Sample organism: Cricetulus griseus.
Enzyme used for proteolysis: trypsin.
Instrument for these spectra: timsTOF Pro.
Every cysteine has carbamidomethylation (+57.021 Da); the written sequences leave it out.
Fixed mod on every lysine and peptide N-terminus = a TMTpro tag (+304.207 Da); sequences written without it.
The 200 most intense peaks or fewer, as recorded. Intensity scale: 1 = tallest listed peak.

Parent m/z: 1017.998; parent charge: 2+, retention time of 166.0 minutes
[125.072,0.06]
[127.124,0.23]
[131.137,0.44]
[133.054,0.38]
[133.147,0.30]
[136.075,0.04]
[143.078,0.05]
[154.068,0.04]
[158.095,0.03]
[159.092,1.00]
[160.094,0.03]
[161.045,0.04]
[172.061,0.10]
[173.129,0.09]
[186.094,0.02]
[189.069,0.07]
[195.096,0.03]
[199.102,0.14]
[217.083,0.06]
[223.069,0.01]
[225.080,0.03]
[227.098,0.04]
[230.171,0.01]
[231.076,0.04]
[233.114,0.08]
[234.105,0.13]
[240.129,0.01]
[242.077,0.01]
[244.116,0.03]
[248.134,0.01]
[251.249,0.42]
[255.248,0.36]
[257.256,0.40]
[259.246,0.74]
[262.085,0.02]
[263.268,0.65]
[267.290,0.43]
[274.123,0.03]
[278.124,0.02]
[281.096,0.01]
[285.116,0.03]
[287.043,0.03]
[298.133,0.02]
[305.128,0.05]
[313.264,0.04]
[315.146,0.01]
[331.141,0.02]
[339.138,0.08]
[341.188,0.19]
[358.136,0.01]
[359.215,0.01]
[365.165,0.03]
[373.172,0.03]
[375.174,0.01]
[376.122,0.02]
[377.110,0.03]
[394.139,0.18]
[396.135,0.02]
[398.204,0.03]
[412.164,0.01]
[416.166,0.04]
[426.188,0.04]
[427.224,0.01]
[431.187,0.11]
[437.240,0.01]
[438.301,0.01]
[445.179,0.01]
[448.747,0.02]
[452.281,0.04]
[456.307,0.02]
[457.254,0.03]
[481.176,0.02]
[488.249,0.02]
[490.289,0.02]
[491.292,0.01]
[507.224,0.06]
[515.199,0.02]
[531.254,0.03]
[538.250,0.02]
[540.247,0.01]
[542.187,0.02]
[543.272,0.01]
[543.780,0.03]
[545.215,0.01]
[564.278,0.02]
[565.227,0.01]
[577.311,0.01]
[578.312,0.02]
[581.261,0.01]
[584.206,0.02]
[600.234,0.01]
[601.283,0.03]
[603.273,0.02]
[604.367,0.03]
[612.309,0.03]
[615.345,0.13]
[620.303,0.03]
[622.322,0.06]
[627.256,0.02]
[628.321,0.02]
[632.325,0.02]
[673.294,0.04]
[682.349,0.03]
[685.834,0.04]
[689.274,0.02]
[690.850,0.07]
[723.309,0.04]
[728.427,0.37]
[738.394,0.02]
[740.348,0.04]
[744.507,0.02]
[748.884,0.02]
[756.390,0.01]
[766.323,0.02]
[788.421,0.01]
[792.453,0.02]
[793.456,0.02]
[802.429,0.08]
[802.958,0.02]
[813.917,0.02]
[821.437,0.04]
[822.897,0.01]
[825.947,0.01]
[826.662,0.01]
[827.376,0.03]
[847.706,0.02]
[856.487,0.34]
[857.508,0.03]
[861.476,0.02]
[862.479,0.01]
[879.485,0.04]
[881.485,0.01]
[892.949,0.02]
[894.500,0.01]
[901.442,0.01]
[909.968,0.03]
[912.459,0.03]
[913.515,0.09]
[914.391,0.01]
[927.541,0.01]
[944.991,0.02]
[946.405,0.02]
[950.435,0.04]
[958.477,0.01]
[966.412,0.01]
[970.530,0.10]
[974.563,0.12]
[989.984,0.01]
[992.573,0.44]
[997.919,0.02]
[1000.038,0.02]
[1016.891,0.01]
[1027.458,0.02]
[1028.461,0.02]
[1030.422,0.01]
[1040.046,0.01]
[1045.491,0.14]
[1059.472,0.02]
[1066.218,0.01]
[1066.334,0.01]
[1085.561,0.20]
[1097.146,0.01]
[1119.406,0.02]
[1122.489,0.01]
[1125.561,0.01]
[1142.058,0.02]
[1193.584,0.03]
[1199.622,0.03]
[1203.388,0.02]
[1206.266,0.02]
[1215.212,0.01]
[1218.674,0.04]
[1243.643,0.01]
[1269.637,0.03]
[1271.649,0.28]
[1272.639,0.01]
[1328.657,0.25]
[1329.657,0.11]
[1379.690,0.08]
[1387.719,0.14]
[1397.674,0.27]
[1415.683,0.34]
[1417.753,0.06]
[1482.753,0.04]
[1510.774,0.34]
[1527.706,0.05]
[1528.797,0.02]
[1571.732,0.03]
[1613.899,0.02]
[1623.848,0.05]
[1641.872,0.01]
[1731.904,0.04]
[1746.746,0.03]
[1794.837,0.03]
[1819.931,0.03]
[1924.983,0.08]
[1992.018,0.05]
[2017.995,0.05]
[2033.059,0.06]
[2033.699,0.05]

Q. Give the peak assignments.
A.
- y2, 234.105
- y3, 394.139
- y4, 507.224
- y5, 620.303
- y8, 950.435
- y10, 1122.489
- b1, 452.281
- b2, 615.345
- b3, 728.427
- b4, 856.487
- b5, 913.515
- b6, 970.530
- b7, 1085.561
- b8, 1271.649
- b9, 1328.657
- b10, 1415.683
- b11, 1528.797
- b12, 1641.872
- y2-NH3, 217.083
- y3-H2O, 376.122
- y3-NH3, 377.110
- y5-NH3, 603.273
- b10-H2O, 1397.674
- b11-H2O, 1510.774
- b12-H2O, 1623.848
- a8, 1243.643
- internal-WGS, 331.141
- internal-QGGD, 358.136
- internal-LICT, 488.249
- imm(Y), 136.075
- imm(W), 159.092
- tag reporter, 127.124
- tag reporter, 131.137
- tag reporter, 133.147
- imm(W) M+1, 160.094
- b9 M+1, 1329.657

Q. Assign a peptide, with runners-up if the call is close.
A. FYIQGGDWGSLICTN
Confidence in the match: 0.99
Other contenders: n/a

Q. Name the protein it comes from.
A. Epoxide hydrolase (LOC100758590, A0A8C2QP60), residues 220 to 234; the same sequence is also encoded elsewhere (other genes: 2).